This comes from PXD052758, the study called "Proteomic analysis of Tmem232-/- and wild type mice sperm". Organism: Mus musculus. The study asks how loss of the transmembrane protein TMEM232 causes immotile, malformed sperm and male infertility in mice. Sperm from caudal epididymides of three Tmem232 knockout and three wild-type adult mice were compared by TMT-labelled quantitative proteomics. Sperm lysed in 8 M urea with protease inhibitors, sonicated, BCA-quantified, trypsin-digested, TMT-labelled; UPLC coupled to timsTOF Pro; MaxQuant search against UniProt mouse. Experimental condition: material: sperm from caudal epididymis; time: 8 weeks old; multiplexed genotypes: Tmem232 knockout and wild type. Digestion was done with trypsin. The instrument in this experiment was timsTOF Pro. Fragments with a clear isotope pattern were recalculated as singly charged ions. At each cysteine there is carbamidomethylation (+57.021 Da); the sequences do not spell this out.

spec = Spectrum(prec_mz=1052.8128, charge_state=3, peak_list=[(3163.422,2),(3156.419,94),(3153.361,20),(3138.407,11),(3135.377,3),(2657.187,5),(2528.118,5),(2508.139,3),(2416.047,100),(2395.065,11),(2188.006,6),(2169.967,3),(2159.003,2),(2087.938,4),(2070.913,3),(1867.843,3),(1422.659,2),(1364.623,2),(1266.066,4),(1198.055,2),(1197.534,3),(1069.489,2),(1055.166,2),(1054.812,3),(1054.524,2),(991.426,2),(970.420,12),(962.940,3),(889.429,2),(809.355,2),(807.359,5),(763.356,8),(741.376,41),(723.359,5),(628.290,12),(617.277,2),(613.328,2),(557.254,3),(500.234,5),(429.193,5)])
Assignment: ALEDAQIPYSAVEQACVGYVYGDSTSGQR + a sodium ion in place of a proton (+21.982 Da) (site open)
ID confidence: about even
Measured neutral mass: 3155.417 Da
Peaks accounted for: 429.19 is b4, 500.23 is b5, 628.29 is b6, 723.36 is b7-18, 741.38 is b7, 807.36 is y8, 970.42 is y9, 1069.49 is y10, 1364.62 is y25^2, 1867.84 is b17, 2070.91 is b19-17, 2087.94 is b19, 2169.97 is b20-17, 2416.05 is y22, 2657.19 is y24, 3156.42 is parent